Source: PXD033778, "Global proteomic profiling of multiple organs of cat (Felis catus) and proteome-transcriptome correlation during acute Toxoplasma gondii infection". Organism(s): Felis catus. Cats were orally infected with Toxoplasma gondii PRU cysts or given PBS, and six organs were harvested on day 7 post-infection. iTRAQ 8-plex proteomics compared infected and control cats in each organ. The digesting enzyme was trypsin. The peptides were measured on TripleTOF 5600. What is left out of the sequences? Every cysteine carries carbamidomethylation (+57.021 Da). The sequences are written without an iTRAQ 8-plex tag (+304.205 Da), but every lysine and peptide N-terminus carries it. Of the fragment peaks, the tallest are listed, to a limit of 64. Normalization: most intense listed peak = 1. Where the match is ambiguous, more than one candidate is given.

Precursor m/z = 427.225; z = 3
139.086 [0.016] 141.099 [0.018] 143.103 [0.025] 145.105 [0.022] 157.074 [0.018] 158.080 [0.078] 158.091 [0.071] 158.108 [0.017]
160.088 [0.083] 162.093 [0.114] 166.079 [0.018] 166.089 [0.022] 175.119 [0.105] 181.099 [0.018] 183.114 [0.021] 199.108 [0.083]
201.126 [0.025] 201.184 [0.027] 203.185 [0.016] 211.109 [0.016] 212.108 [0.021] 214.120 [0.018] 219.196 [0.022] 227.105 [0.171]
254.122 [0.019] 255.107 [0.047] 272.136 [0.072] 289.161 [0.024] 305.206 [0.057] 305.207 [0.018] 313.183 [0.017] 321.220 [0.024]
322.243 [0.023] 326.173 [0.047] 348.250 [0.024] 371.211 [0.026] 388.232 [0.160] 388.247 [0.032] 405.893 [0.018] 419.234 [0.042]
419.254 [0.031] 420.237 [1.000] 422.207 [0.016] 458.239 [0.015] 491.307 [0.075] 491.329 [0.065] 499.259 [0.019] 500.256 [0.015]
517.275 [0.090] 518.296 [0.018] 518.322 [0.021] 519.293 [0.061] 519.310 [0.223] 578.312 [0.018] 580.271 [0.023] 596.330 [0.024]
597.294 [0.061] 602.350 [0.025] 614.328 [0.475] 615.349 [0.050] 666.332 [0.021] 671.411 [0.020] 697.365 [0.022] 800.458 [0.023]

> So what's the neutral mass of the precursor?
1278.653 Da, i.e. (m/z − 1.00728) × 3.

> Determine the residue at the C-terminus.
Arginine, written R.

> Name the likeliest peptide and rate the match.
{"DVM(+15.99)PEVNR": "99%"}

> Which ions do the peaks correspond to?
158.091 (y1-NH3) | 175.119 (y1) | 199.108 (internal-PE-CO) | 214.120 (internal-VN) | 227.105 (internal-PE) | 272.136 (y2-NH3) | 289.161 (y2) | 326.173 (internal-PEV) | 388.232 (y3) | 405.893 (prec-CH4SO+++) | 420.237 (b1) | 422.207 (y7-NH3++) | 491.307 (a2) | 499.259 (y4-H2O) | 500.256 (y4-NH3) | 517.275 (y4) | 519.310 (b2) | 597.294 (y5-NH3) | 602.350 (b3-CH4SO) | 614.328 (y5) | 666.332 (b3) | 697.365 (y6-CH4SO)

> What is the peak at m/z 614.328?
The ion observed at m/z 614.328 is y5. It represents the last 5 residues (PEVNR), charge 1+.

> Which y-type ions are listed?
y1, y2, y3, y4 and y5.